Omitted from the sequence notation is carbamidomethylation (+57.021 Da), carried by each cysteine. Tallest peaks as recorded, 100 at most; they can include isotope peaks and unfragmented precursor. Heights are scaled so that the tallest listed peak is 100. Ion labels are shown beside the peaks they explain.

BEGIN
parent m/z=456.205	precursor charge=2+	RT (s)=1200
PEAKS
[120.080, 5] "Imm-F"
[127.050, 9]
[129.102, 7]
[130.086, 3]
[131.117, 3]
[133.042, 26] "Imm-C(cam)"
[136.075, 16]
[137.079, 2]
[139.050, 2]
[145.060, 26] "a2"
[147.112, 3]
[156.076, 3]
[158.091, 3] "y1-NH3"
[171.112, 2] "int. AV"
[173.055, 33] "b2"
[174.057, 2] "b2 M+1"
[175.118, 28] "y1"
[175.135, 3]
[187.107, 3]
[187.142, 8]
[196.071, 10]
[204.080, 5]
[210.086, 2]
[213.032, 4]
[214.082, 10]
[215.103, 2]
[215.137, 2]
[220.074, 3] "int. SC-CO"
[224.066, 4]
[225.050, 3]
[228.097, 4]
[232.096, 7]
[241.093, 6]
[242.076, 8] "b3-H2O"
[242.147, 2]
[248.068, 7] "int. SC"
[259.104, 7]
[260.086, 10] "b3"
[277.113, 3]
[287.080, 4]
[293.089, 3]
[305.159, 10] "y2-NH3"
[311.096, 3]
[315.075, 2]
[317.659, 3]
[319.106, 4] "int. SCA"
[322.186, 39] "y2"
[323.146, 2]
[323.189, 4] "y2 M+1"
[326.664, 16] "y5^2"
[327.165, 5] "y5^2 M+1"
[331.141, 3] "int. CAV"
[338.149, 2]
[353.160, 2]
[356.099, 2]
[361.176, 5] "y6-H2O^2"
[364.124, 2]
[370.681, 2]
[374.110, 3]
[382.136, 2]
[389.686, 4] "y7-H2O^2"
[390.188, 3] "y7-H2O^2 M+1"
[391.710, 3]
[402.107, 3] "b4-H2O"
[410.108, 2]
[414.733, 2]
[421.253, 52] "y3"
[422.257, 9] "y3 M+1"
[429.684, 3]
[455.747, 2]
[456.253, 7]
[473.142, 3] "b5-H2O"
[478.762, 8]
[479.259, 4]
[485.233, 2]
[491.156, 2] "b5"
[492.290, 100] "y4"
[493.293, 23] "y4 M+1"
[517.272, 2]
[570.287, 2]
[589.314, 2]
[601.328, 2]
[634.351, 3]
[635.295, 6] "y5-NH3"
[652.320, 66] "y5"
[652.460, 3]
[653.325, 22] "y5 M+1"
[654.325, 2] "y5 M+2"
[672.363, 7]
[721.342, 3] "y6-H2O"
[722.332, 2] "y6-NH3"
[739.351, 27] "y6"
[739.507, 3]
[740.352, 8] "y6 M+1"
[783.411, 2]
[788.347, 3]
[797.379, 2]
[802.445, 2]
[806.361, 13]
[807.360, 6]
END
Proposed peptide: DGSCAVFR
Conf.: 0.99
Mods: only the fixed ones
Elemental formula: C37H58N12O13S
Monoisotopic mass: 910.3967 Da
Share of listed intensity explained: 70%
Bond coverage: 6 of 7
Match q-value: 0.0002
Species: Caenorhabditis elegans

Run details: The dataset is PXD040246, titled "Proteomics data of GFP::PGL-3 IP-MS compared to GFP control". The sample originates from Caenorhabditis elegans. Sample conditions: material: embryos; treatment: heat stress (26 °C); extract: GFP-Trap immunoprecipitation. Protein digestion was performed with trypsin. Fragmentation by HCD; spectra measured on Orbitrap Exploris 480.